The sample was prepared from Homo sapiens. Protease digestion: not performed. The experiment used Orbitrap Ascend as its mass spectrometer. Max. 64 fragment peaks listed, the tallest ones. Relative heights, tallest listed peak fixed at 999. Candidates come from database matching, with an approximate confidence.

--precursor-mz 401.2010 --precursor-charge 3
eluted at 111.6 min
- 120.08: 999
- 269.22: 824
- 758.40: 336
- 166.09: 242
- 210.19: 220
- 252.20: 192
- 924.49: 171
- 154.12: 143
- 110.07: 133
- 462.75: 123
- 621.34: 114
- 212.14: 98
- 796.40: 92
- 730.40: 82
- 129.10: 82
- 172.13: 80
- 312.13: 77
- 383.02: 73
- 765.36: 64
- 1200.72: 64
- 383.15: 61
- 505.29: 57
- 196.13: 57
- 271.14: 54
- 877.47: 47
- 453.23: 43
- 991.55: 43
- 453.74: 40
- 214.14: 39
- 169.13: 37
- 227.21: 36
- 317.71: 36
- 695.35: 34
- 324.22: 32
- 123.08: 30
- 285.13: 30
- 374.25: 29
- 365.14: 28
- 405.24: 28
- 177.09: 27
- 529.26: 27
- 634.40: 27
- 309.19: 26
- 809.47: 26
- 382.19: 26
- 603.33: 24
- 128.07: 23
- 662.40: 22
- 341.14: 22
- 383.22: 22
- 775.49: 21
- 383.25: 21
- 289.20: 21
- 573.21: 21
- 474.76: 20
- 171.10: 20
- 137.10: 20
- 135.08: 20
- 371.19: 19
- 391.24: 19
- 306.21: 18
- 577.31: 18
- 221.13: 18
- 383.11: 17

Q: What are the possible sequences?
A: KTFPFHFMF (confidence 95%)

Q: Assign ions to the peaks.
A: 110.07 [immonium H], 120.08 [immonium F], 166.09 [y1], 212.14 [b2-H2O], 371.19 [b6-NH3²⁺], 382.19 [internal-PFH], 453.23 [b7²⁺], 529.26 [internal-FPFH], 603.33 [b5-H2O], 621.34 [b5], 730.40 [a6], 758.40 [b6]

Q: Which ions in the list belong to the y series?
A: y1.

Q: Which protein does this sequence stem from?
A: Guanylate cyclase soluble subunit alpha-1 (GUCY1A1, Q02108), residues 284 to 292.

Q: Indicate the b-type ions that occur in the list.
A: b5, b6 and b7.